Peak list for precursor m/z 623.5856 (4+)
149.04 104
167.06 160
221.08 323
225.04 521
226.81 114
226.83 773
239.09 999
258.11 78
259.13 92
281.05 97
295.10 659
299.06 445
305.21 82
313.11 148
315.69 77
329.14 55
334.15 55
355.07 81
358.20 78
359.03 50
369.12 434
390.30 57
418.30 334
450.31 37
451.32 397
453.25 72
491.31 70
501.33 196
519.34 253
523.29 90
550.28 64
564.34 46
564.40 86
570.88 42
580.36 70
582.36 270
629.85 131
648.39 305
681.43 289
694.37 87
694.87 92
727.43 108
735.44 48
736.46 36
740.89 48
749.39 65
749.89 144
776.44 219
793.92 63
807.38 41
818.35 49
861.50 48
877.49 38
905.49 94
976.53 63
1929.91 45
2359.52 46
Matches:
  (+304.21)-ITEQEAQEMVD(-18.01)HLVMK(+304.21) (good, 85%)
  none of these (speculative, 15%)
Mods: a TMTpro tag on the N-terminus, dehydration on D11 and a TMTpro tag on K16
Explained intensity: 34%
Bond coverage: 11 of 15
Matched peaks:
cleaved tag 305.21
int(QEA) 329.14
int(VD(-18.01)H) 334.15
a(1) 390.30
b(1) 418.30
y(1) 451.32
b(2)-H2O 501.33
b(2) 519.34
y(2) 582.36
y(8)^2 629.85
b(3) 648.39
y(3) 681.43
y(9)^2 694.37
y(9)^2 isotope 694.87
y(10)-H2O^2 749.39
y(10)-NH3^2 749.89
b(4) 776.44
y(11)^2 793.92
a(5) 877.49
b(5) 905.49
b(6) 976.53

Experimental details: The protease used was trypsin. The spectra were recorded on Orbitrap Fusion Lumos.